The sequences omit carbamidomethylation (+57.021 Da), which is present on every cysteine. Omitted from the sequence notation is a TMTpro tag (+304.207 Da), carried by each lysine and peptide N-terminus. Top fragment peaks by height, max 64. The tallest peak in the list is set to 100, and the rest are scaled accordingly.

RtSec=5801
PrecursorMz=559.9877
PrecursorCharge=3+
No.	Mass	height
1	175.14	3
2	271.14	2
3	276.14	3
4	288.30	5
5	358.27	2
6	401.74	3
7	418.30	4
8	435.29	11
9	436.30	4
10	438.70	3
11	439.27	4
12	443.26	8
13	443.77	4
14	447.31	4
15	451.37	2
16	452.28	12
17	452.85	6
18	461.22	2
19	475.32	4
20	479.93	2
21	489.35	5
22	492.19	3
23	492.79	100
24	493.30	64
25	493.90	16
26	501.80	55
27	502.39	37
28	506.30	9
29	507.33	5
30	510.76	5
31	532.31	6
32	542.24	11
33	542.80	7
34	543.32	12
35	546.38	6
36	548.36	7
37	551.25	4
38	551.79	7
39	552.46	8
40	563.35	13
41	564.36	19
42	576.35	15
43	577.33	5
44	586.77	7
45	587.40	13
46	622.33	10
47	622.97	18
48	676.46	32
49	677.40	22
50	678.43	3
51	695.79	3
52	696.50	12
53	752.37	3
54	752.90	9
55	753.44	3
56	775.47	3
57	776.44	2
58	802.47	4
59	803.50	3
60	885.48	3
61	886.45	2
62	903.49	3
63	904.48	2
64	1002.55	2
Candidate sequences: {"AAEPETVLGAFLR": "very strong, 99%"}
Modifications: only the fixed ones
Formula: C70[13C]7H125N17[15N]2O22
Theoretical neutral mass: 1676.9422 Da
Share of listed intensity explained: 49%
Observed mass: 1676.941 Da
Order not shown by the fragments: A1-A2, P4-E5
Peaks accounted for: 175.14 is y1 | 288.30 is y2 | 435.29 is y3 | 506.30 is y4 | 563.35 is y5 | 676.46 is y6 | 775.47 is y7 | 438.70 is y8++ | 551.79 is y10++ | 447.31 is b2 | 576.35 is b3 | 802.47 is b5 | 903.49 is b6 | 452.28 is b6++ | 1002.55 is b7 | 501.80 is b7++ | 622.33 is b10++ | 752.90 is b12++ | 271.14 is y2-NH3 | 418.30 is y3-NH3 | 885.48 is b6-H2O | 492.79 is b7-H2O++ | 548.36 is a3 | 436.30 is y3 13C | 577.33 is b3 13C

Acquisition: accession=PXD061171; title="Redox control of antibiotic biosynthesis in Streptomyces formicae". The material is from Streptomyces formicae. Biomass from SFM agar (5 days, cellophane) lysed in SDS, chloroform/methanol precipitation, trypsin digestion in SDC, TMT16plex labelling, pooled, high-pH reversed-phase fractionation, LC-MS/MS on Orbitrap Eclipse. Digestion enzyme: trypsin. Fragmentation by CID; spectra measured on Orbitrap Eclipse. Fragment tolerance: 0.5 m/z.